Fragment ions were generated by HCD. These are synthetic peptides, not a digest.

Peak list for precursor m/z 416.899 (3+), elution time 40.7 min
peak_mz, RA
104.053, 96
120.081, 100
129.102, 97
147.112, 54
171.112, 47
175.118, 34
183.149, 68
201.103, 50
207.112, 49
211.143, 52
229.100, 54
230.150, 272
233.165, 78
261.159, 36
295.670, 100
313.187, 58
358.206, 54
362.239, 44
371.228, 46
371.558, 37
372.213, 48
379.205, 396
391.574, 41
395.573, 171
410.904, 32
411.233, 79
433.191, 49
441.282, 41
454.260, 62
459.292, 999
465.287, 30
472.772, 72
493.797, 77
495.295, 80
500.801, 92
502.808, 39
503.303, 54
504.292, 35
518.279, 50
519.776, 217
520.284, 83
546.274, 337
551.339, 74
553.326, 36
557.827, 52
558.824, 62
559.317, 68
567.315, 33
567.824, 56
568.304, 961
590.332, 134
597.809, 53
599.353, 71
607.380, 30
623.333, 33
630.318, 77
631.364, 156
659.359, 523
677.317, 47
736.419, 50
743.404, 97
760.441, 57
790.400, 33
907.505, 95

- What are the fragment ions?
  147.11,y1
362.24,y3
459.29,y4
230.15,y4²⁺
590.33,y5
295.67,y5²⁺
760.44,y7
907.51,y8
454.26,y8²⁺
519.78,y9²⁺
568.30,y10²⁺
379.21,y10³⁺
211.14,b2
546.27,b5
659.36,b6
790.40,b7
129.10,y1-H2O
441.28,y4-H2O
372.21,y7-NH3²⁺
183.15,a2
518.28,a5
631.36,a6
171.11,int(GI)
229.10,int(PM)
313.19,int(PSK)
433.19,int(PMFG)
677.32,int(PMFGIM)
104.05,M immonium
120.08,F immonium

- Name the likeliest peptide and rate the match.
  LPMFGIMPSKK [99%]